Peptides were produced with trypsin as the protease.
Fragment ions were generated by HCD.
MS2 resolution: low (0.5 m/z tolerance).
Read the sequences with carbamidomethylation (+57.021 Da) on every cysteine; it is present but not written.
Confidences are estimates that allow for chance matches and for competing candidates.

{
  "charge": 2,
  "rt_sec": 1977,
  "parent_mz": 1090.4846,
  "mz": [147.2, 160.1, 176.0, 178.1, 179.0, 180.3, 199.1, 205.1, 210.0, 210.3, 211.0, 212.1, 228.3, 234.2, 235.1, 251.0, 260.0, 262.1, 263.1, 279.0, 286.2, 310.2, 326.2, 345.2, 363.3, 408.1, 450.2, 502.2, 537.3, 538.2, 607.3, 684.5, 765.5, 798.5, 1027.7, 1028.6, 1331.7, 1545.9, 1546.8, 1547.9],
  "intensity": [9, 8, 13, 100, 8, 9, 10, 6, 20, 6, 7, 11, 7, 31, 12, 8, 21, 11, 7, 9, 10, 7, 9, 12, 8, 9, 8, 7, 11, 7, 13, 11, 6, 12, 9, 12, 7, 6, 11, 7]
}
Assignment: KVDYESQSTDTQNFSSESK (confidence 0.99)
Monoisotopic mass: 2178.9553 Da; Bonds covered: 10 of 18; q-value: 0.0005; Observed mass: 2178.955 Da
Marked peaks: y2 234.2; a5 607.3; y7 798.5; y3-H2O 345.2; y5 537.3; y6 684.5; y9 1027.7; y1 147.2; b3-NH3 326.2; y3 363.3; y4 450.2; b2 228.3; b2-H2O 210.3; y14 1545.9